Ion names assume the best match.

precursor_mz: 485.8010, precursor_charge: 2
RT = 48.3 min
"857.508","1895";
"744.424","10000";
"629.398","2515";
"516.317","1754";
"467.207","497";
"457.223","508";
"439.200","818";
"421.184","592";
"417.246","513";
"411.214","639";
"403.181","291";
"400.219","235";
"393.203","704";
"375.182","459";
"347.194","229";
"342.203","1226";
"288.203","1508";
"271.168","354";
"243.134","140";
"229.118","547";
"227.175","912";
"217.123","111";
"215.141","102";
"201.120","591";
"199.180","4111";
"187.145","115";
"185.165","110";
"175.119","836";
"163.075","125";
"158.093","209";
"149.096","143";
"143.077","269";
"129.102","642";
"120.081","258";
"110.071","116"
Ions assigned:
ion	m/z
y1	175.119
y2	288.203
y3	417.246
y4	516.317
y5	629.398
y6	744.424
y7	857.508
b2	227.175
b3	342.203
y1-NH3	158.093
y3-NH3	400.219
a2	199.180
int. EL-CO	215.141
int. ID	229.118
int. EL	243.134
Proposed sequence: LIDIVELR (50%) or LLDIVELR (50%)
Neutral mass: 969.587 Da

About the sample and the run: Proteins were subjected to digestion with trypsin.